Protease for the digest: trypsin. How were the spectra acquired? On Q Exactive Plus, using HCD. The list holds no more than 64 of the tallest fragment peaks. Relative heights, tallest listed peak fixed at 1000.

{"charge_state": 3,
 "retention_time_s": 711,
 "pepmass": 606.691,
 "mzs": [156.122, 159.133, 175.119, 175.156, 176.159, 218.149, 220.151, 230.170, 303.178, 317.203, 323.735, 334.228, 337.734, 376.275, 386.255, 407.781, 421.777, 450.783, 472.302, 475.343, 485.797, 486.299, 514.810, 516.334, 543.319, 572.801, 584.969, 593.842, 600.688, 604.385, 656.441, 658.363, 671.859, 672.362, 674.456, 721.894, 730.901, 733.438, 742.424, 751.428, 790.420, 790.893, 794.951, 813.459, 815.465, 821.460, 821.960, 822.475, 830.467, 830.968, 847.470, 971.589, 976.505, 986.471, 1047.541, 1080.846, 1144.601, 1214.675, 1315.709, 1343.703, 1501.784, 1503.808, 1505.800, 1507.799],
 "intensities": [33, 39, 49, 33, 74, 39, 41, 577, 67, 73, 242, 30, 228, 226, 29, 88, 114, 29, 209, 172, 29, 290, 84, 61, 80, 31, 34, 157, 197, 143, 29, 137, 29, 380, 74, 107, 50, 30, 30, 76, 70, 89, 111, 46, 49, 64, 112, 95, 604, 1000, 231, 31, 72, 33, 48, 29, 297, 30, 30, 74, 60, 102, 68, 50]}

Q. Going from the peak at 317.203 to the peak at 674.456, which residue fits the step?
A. The spacing comes out at 357.253. That corresponds to lysine (K) with a TMT 6/10/11-plex tag, residue mass 357.258.

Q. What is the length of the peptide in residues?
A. It contains 11 residues.

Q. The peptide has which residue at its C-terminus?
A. Lysine, K.

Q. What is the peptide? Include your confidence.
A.
  [+229.1629]-SK[+229.1629]PAEGGEEVK[+229.1629] (very strong)

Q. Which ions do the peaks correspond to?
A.
230.170  intact tag
317.203  b1+
337.734  b2++
376.275  y1+
386.255  b3++
421.777  b4++
475.343  y2+
486.299  b5++
514.810  b6++
543.319  b7++
572.801  y9++
600.688  prec-H2O+++
604.385  y3+
656.441  b2-H2O+
672.362  b9++
674.456  b2+
721.894  b10++
733.438  y4+
742.424  y10-H2O++
751.428  y10++
847.470  y6+
971.589  b5+
976.505  y7+
1047.541  y8+
1144.601  y9+
1214.675  b8+
1343.703  b9+